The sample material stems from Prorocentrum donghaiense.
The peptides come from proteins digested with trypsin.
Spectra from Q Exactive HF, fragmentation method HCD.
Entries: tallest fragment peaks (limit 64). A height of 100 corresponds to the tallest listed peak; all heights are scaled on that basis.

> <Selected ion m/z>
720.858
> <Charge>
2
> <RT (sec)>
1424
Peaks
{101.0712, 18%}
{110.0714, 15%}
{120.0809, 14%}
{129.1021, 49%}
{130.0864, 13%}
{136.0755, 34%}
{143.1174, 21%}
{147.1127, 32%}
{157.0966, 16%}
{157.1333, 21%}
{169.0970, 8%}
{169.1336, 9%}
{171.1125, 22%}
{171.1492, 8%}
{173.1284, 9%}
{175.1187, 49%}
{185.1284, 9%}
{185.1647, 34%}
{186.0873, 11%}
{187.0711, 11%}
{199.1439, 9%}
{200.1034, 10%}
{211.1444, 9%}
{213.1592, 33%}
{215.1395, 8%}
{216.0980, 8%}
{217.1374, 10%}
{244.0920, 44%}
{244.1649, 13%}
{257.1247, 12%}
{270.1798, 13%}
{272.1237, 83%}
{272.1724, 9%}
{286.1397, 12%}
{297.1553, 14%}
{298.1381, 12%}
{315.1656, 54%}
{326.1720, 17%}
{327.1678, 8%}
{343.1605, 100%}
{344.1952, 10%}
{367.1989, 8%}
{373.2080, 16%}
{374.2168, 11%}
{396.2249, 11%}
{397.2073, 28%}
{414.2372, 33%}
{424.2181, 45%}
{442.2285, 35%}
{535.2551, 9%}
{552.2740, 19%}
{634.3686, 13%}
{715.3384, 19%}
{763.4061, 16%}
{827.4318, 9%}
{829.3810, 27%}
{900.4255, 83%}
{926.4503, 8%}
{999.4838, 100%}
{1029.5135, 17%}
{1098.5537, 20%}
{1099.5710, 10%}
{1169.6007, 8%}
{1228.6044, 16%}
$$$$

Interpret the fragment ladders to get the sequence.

The precursor at m/z 720.858 with charge 2+ has a neutral mass of 1439.701 Da.

We read the y series from the C-terminus, starting from water plus a proton (19.018):
y1 147.1127: +128.0949 = K
y3 367.1989: +220.0862 = a gap that fits G + Y (order open)
y4 424.2181: +57.0192 = G
y5 552.2740: +128.0559 = Q
y6 715.3384: +163.0644 = Y
y7 829.3810: +114.0426 = N
y8 900.4255: +71.0445 = A
y9 999.4838: +99.0583 = V
y10 1098.5537: +99.0699 = V
y11 1169.6007: +71.0470 = A
Difference between MH+ and the last y ion: 271.11 = unidentified residues

b series from the N-terminal end, starting value H+ (1.007):
b 157.0966: +156.0893 = a gap that fits R, or G + V (order open)
b 272.1237: +115.0271 = D
b 343.1605: +71.0368 = A
b 442.2285: +99.0680 = V

Combined: <156.0893>DAVVANYQG<220.0862>K. These steps give only the mass of each gap.

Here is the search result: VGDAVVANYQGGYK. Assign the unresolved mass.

The gap of 156.0893 is VG, calculated 156.090.
The gap of 220.0862 is GY, calculated 220.085.
Total: 1439.704 Da calculated, 1439.701 Da from the precursor.

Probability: 99%
Fragment ions: 147.1127 -> y1 | 367.1989 -> y3 | 424.2181 -> y4 | 552.2740 -> y5 | 715.3384 -> y6 | 829.3810 -> y7 | 900.4255 -> y8 | 999.4838 -> y9 | 1098.5537 -> y10 | 1169.6007 -> y11 | 157.0966 -> b2 | 272.1237 -> b3 | 343.1605 -> b4 | 442.2285 -> b5 | 130.0864 -> y1-NH3 | 535.2551 -> y5-NH3 | 129.1021 -> a2 | 315.1656 -> a4 | 143.1174 -> internal AV-CO | 171.1125 -> internal AV | 171.1492 -> internal VV-CO | 186.0873 -> internal AN | 187.0711 -> internal DA | 199.1439 -> internal VV | 244.0920 -> internal GDA | 270.1798 -> internal AVV | 286.1397 -> internal DAV | 101.0712 -> immonium Q | 136.0755 -> immonium Y